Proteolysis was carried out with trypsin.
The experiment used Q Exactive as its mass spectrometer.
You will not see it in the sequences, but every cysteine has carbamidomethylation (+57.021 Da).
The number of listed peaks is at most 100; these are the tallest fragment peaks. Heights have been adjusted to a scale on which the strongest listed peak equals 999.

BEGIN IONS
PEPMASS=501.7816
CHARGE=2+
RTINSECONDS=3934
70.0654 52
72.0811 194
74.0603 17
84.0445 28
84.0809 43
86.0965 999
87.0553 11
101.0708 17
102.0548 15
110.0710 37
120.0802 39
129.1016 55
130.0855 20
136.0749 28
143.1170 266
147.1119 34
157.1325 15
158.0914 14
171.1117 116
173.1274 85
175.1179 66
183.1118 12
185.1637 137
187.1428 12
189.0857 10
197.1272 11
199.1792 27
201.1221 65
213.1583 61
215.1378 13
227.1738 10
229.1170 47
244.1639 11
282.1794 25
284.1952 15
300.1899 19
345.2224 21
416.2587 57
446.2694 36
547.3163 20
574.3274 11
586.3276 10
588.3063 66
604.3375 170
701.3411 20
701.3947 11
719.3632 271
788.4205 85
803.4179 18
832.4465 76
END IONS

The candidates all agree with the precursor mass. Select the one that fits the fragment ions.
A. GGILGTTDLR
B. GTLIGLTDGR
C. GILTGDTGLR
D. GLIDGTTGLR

Selected: D, GLIDGTTGLR.

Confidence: very high
Matched peaks: imm. T 74.0603; imm. L/I 86.0965; a2 143.1170; y1-NH3 158.0914; b2 171.1117; y1 175.1179; internal LI-CO 199.1792; internal ID-CO 201.1221; internal LI 227.1738; internal ID 229.1170; b3 284.1952; y3 345.2224; y4 446.2694; y5 547.3163; y6-H2O 586.3276; y6 604.3375; y7 719.3632; y8 832.4465